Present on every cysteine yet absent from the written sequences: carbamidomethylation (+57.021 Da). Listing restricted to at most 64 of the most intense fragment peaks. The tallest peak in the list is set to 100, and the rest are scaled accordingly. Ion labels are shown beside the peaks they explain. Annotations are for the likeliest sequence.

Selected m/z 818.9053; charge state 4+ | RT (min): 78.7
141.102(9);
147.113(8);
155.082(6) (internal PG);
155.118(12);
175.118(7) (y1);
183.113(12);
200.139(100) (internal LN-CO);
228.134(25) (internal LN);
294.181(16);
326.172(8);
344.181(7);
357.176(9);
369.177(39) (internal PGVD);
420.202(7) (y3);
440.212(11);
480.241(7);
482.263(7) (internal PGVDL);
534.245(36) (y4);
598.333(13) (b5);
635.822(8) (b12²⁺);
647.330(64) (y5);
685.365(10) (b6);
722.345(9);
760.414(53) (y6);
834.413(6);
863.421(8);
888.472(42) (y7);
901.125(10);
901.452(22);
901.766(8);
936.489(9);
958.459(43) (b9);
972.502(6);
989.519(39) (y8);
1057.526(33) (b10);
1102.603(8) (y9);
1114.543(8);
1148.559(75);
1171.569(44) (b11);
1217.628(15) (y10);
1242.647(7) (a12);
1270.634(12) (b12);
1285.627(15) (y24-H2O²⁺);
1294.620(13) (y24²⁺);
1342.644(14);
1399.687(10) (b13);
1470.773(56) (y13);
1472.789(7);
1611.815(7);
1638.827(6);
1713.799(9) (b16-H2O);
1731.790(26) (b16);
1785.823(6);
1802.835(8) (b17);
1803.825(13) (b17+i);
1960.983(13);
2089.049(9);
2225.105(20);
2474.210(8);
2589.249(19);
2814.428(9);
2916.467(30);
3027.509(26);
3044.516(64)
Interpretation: DLRNVSTGDVNVEM(+15.99)NAAPGVDLTQLLNNMR
Reliability: 0.99
Chemical formula: C134H226N42O49S2; Monoisotopic mass: 3271.5925 Da; Mass error: -0.1 ppm; Bonds covered: 18 of 29; Protein's organism: Homo sapiens; Order not shown by the fragments: D1-V5, T7-D9, M14-A16, P18-V20, N28-M29

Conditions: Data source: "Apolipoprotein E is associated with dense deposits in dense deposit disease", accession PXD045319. The sample analysed here came from Homo sapiens. Experimental condition: material: laser-microdissected glomeruli (FFPE kidney biopsy); clinical group: C3 glomerulonephritis. enzyme=trypsin.